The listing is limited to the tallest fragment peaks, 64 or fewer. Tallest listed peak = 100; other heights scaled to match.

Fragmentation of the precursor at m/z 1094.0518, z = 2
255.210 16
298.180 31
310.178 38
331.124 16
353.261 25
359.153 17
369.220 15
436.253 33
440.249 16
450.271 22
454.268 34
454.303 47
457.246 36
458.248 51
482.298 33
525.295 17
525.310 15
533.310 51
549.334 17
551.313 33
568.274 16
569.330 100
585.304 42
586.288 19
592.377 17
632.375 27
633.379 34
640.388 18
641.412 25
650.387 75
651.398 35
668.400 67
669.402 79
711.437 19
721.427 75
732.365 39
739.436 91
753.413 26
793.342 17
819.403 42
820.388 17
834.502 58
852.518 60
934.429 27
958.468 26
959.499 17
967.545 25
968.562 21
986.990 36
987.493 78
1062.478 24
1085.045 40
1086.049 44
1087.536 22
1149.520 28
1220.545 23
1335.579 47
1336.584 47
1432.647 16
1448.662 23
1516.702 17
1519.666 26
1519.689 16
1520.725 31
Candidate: TLGPISVAIDASQDSFQFYK (confidence 50%); or TIGPISVAIDASQDSFQFYK (confidence 50%)
These differ only by I and L, which have the same mass.
What each peak is (top candidate): {"y2": 310.178, "y3": 457.246, "y4": 585.304, "y5": 732.365, "y6": 819.403, "y7": 934.429, "y8": 1062.478, "y9": 1149.520, "y10": 1220.545, "y11": 1335.579, "y12": 1448.662, "y13": 1519.689, "y17²⁺": 958.468, "y18²⁺": 986.990, "b4": 369.220, "b5": 482.298, "b6": 569.330, "b7": 668.400, "b8": 739.436, "b9": 852.518, "b10": 967.545, "y4-NH3": 568.274, "b6-H2O": 551.313, "b7-H2O": 650.387, "b8-H2O": 721.427, "b9-H2O": 834.502, "a5": 454.303, "a8": 711.437, "prec-H2O²⁺": 1085.045, "internal-SQD": 331.124, "y18²⁺ 13C": 987.493, "y11 13C": 1336.584}

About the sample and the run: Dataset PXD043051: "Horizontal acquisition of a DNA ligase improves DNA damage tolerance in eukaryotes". Sample from Adineta vaga. Sample details: material: whole animal soluble protein extract. The proteins were cleaved with trypsin. MS used: timsTOF Pro.